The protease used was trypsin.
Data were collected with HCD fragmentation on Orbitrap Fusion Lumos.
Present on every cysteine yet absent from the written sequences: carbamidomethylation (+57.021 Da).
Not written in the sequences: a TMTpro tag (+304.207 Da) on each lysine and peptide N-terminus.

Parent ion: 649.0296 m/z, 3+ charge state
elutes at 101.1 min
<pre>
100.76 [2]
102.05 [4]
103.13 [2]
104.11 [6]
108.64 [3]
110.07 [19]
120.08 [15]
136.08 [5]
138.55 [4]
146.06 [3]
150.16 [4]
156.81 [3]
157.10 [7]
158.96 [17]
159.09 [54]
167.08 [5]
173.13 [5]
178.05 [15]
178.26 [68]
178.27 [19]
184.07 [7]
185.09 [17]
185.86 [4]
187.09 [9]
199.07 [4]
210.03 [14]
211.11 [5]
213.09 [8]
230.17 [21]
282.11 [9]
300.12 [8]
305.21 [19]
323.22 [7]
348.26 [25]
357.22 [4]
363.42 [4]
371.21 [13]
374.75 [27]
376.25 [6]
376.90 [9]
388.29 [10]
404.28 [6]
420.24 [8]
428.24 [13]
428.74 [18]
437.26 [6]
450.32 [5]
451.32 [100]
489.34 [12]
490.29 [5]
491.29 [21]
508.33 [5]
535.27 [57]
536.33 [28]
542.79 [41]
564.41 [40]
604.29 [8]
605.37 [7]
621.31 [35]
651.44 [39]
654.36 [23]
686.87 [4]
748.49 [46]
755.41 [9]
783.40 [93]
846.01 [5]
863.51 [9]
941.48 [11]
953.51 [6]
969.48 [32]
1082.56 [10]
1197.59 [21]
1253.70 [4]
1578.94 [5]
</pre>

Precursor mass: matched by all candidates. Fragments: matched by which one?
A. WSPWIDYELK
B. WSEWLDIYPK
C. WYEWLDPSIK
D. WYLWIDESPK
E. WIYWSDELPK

C, sequence WYEWLDPSIK. b and y ions that find a matching peak: 3 for A, 2 for B, 12 for C, 4 for D and 3 for E.

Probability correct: 99%
Peak assignments: 451.32 [y1], 564.41 [y2], 651.44 [y3], 748.49 [y4], 374.75 [y4++], 863.51 [y5], 491.29 [b1], 654.36 [b2], 783.40 [b3], 969.48 [b4], 1082.56 [b5], 1197.59 [b6], 755.41 [a3], 941.48 [a4], 157.10 [int(PS-CO)], 167.08 [int(PS-H2O)], 185.09 [int(PS)], 213.09 [int(DP)], 282.11 [int(DPS-H2O)], 300.12 [int(DPS)], 102.05 [E immonium], 136.08 [Y immonium], 159.09 [W immonium], 305.21 [tag ion]